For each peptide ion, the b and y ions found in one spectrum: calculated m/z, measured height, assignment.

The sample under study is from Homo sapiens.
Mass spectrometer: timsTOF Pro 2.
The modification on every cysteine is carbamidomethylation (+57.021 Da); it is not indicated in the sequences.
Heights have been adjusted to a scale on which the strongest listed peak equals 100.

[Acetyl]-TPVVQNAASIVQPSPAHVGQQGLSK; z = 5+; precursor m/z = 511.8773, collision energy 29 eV
{512.780, 100} y10^2+
{477.262, 42} y9^2+
{408.732, 36} y8^2+
{870.457, 36} b17^2+
{653.349, 35} y13^2+
{561.307, 31} y11^2+
{660.367, 27} y6
{948.502, 22} b19^2+
{823.431, 21} b8
{816.457, 20} y8

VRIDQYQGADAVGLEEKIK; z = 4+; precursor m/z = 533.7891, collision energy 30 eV
{816.483, 100} y7
{612.346, 99} b5
{915.551, 86} y8
{986.588, 83} y9
{369.261, 73} b3
{759.461, 67} y6
{1031.527, 65} b9
{1146.554, 61} b10
{484.288, 60} b4
{480.749, 55} b8^2+
{609.299, 51} b11^2+
{517.334, 49} y4
{903.468, 45} b7
{646.377, 43} y5
{615.340, 37} y12^2+
{760.901, 17} y14^2+

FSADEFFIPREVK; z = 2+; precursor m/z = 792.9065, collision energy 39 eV
{628.378, 100} y5
{888.530, 45} y7
{1339.632, 44} b11
{844.351, 33} b7
{1035.599, 31} y8
{550.214, 24} b5
{697.283, 18} b6
{1279.668, 16} y10
{421.172, 15} b4
{1164.641, 5} y9
{741.462, 4} y6

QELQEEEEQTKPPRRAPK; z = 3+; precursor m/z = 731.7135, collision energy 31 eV
{968.516, 100} y16^2+
{783.423, 91} y13^2+
{718.902, 79} y12^2+
{411.259, 76} y7^2+
{499.251, 70} b4
{258.108, 66} b2
{371.193, 65} b3
{628.294, 54} b5
{847.945, 50} y14^2+
{911.974, 48} y15^2+

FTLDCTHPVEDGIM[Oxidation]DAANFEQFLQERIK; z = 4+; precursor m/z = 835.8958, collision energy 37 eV
{531.309, 100} y8^2+
{249.123, 96} b2
{797.423, 72} y13^2+
{984.996, 69} y16^2+
{658.285, 63} b11^2+
{686.796, 61} b12^2+
{600.771, 58} b10^2+
{362.207, 57} b3
{1071.020, 54} y18^2+
{928.454, 49} y15^2+
{1372.584, 46} b12
{786.483, 44} y6
{477.234, 42} b4
{673.399, 40} y5
{875.372, 29} b7
{854.936, 24} y14^2+

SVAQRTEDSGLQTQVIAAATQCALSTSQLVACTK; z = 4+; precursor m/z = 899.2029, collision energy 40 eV
{687.336, 100} b13^2+
{547.779, 92} y10^2+
{751.366, 75} b14^2+
{892.961, 71} b17^2+
{1007.519, 66} y9
{800.900, 59} b15^2+
{1207.635, 58} y11
{479.228, 56} y4
{905.445, 50} y17^2+
{857.442, 50} b16^2+
{578.297, 44} y5
{1031.475, 37} b10
{1094.551, 36} y10
{636.813, 31} b12^2+
{1272.618, 27} b12
{691.381, 27} y6
{906.471, 23} y8
{819.439, 21} y7
{1225.623, 20} y23^2+
{887.422, 18} b8
{997.506, 18} y19^2+
{1144.559, 17} b11
{1600.792, 15} b15
{1194.085, 14} b23^2+

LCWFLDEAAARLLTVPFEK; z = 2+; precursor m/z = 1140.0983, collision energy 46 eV
{520.277, 100} y4
{1035.460, 98} b8
{720.393, 90} y6
{1672.927, 84} y15
{1444.816, 81} y13
{274.122, 73} b2
{835.381, 61} b6
{619.345, 60} y5
{833.477, 49} y7
{1333.636, 36} b11
{1559.843, 20} y14

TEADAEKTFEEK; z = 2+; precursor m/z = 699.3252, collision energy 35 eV
{276.155, 100} y2
{552.266, 76} y4
{1167.553, 71} y10
{781.409, 67} y6
{981.489, 65} y8
{417.162, 58} b4
{405.198, 46} y3
{1122.495, 46} b10
{617.241, 34} b6
{653.314, 33} y5
{231.098, 28} b2
{302.135, 28} b3
{1251.538, 28} b11
{1096.516, 25} y9
{846.384, 25} b8
{910.452, 23} y7
{993.452, 18} b9
{1296.595, 10} y11

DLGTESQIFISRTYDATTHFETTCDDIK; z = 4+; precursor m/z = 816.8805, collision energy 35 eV
{852.377, 100} y7
{683.801, 84} y11^2+
{899.436, 82} b16^2+
{516.230, 71} b5
{1128.488, 54} y9
{991.473, 9} b9

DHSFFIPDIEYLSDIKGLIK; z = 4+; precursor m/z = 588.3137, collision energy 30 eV
{634.262, 100} b5
{753.924, 45} y13^2+
{487.194, 41} b4
{430.302, 36} y4
{374.177, 30} b6^2+
{747.346, 30} b6
{802.451, 27} y14^2+
{786.508, 25} y7
{959.426, 25} b8
{873.540, 20} y8
{1149.688, 17} y10
{1278.730, 15} y11
{1391.814, 14} y12
{986.624, 12} y9

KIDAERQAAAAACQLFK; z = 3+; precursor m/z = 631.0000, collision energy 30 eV
{767.893, 100} y14^2+
{598.823, 98} b12^2+
{678.838, 98} b13^2+
{825.407, 97} y15^2+
{492.267, 85} b9^2+
{456.749, 84} b8^2+
{799.409, 81} b15^2+
{837.429, 79} y7
{742.867, 78} b14^2+
{881.949, 72} y16^2+
{294.181, 66} y2
{535.324, 65} y4
{383.699, 63} y6^2+
{1050.540, 63} y10
{527.786, 63} b10^2+
{357.213, 61} b3
{983.527, 51} b9
{407.265, 48} y3
{908.466, 48} y8
{766.392, 43} y6
{979.503, 34} y9
{872.944, 34} b16^2+
{563.304, 22} b11^2+